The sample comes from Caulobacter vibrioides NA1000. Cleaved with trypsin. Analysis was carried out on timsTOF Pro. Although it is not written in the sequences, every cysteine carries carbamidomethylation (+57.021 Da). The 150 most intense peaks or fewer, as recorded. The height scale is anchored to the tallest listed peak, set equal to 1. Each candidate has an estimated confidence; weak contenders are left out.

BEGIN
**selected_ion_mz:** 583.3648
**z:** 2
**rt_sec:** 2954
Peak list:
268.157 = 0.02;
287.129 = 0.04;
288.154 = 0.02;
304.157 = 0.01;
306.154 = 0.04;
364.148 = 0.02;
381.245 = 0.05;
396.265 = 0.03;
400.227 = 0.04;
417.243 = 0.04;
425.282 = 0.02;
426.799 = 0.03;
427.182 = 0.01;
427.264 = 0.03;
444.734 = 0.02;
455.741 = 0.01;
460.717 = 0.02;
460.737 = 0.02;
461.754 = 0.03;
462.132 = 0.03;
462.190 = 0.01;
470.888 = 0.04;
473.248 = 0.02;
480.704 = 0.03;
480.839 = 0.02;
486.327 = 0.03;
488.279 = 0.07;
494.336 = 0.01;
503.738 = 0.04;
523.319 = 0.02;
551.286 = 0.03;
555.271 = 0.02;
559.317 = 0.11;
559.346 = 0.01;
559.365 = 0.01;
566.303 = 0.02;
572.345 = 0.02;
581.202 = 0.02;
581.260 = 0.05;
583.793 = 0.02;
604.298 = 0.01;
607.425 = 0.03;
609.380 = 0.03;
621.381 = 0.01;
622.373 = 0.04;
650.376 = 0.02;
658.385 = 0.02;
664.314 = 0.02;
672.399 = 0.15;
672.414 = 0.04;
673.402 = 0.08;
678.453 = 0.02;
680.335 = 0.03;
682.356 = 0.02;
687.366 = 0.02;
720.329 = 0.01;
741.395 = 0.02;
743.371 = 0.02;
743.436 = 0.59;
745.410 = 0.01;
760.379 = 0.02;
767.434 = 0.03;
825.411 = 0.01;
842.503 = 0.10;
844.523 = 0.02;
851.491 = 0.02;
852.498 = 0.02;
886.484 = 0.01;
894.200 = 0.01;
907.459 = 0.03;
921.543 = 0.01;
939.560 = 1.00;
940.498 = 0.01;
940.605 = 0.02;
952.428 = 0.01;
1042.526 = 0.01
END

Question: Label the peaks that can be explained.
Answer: y2 +ER at 304.157 | y3 +I at 417.243 | y4 +A at 488.279 | y5 +A at 559.317 | y6 +L at 672.399 | y7 +A at 743.436 | y8 +V at 842.503 | y9 +P at 939.560 | b5 at 494.336 | b7 +LA at 678.453 | y2-NH3 at 287.129 | y9-H2O at 921.543 | internal-LPVA at 381.245 | internal-PVALAA at 523.319 | y6 isotope at 673.402

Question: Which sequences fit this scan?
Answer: LLPVALAAIER - confident, 99%

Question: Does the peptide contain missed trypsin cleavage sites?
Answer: Zero missed sites.

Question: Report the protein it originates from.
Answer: Methionyl-tRNA formyltransferase (fmt, B8GYF1), residues 175 to 185.

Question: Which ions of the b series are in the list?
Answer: b5 and b7.

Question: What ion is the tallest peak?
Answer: Ion y9 is the peak at m/z 939.560: the last 9 residues (PVALAAIER), charge 1+.